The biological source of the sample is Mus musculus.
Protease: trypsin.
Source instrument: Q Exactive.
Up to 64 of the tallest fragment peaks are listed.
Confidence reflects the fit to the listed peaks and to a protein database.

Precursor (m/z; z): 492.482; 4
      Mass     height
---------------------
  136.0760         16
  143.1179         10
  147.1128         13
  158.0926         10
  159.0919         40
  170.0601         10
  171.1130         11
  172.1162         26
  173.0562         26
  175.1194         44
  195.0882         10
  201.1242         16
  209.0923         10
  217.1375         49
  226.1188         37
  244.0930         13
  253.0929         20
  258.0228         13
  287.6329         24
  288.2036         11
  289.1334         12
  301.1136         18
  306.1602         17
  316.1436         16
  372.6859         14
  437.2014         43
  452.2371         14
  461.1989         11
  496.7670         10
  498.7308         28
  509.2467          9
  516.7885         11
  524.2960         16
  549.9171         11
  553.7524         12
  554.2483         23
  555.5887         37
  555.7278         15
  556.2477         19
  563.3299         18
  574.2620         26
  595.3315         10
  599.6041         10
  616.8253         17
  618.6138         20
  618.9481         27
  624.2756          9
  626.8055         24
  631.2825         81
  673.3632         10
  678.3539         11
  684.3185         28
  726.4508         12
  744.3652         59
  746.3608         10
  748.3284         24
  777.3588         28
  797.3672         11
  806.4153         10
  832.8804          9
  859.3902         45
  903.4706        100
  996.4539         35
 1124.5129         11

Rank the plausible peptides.
IGDQWDKQHDLGHMMR (very high, 99%)

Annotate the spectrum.
143.12: a2
158.09: y1-NH3
159.09: W immonium
171.11: b2
173.06: int. GD
175.12: y1
195.09: int. GH
244.09: int. DQ
253.09: int. HD
287.63: y4++
289.13: y2-NH3
301.11: int. GDQ
306.16: y2
316.14: y5++
372.69: y6++
437.20: y3
498.73: y8++
509.25: int. DKQH
553.75: y9-H2O++
554.25: y9-NH3++
556.25: y4-H2O
574.26: y4
599.60: y14+++
618.61: y15+++
618.95: y15+++ isotope
626.81: y10++
631.28: y5
684.32: y11++
744.37: y6
777.36: y12++
832.88: y13-NH3++
859.39: y7
996.45: y8
1124.51: y9